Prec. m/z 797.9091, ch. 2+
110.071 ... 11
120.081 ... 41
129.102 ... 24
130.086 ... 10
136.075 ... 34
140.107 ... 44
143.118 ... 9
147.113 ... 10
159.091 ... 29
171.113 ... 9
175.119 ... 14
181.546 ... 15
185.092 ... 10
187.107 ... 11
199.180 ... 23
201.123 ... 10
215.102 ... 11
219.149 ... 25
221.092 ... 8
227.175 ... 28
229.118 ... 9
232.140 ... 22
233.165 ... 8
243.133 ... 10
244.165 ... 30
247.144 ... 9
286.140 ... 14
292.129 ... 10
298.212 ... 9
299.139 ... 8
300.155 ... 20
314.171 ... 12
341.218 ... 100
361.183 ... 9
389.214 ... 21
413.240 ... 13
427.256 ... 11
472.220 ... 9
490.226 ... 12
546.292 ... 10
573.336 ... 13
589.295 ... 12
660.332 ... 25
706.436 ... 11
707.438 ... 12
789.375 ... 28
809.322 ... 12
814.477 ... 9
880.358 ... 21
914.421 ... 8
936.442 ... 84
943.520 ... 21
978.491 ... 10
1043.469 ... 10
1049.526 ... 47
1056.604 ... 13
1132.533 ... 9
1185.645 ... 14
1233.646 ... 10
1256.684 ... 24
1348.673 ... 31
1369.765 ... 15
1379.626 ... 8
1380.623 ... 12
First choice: FVDK(prop)LFEAVEEGR - 0.90
PTMs: propionylation on K4 | Chemical formula: C73H111N17O23 | Error: -0.1 ppm | Backbone bonds with an ion: 11 of 12 | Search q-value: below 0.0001 | Order taken from the database: F1-V2
Fragment matches: 936.442 is y8, 1049.526 is y9, 120.081 is imm. F, 1348.673 is y11, 789.375 is y7, 219.149 is a2, 660.332 is y6, 232.140 is y2, 300.155 is int(EAV), 175.119 is y1, 413.240 is int(DK(prop)L), 589.295 is y5, 490.226 is y4, 546.292 is b4, 1233.646 is y10, 472.220 is y4-H2O, 247.144 is b2, 361.183 is y3

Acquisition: The study covers Escherichia coli and Homo sapiens. The proteins had been digested by trypsin. The instrument in this experiment was Orbitrap Eclipse; ions were fragmented by HCD.